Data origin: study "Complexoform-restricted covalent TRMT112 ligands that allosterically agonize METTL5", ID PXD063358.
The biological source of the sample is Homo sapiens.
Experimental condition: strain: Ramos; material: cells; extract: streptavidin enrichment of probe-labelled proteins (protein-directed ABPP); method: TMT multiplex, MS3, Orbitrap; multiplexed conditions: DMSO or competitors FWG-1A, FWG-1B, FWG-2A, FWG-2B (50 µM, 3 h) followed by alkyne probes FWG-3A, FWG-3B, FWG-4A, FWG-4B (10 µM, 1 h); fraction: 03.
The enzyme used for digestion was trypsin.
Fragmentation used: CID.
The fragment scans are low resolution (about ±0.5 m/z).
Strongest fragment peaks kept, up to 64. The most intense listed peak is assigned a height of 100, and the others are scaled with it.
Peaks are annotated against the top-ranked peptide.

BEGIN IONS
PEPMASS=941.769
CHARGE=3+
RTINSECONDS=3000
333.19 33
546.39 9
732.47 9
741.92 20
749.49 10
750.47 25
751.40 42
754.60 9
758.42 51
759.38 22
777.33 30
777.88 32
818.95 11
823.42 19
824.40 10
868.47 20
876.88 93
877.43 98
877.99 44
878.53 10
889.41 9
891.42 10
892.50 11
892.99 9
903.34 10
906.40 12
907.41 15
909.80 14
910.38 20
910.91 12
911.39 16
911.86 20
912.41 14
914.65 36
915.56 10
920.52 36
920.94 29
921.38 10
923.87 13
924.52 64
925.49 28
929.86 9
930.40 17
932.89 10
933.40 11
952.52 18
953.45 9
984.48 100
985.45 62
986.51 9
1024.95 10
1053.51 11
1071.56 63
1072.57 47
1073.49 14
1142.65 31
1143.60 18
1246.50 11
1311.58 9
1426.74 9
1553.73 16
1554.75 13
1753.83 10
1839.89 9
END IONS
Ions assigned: 333.19 [y3 +GTR], 546.39 [y6 +GGV], 758.42 [y8 +PD], 984.48 [y10 +PE], 1071.56 [y11 +S], 1142.65 [y12 +A], 823.42 [b4], 952.52 [b5 +E], 741.92 [b10^2], 1553.73 [b11 +A], 777.33 [b11^2], 876.88 [b13^2 +QA], 1839.89 [b14 +S], 920.52 [b14^2], 1246.50 [b21^2], 1053.51 [y11-H2O], 924.52 [a5], 759.38 [y8 M+1], 824.40 [b4 M+1], 953.45 [b5 M+1], 985.45 [y10 M+1], 1072.57 [y11 M+1], 1143.60 [y12 M+1], 1554.75 [b11 M+1]
Ranking:
- (tmtpro)-YQNLENDEDGAQASPEPDGGVGTR: 90%
Formula: C110[13C]7H180N32[15N]2O47
Calculated monoisotopic mass: 2822.2916 Da
Explained intensity: 53%
Cleavages seen: 10 of 23
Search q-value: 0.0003
Protein: Transmembrane protein 134 (TMEM134, Q9H6X4)
Species: Homo sapiens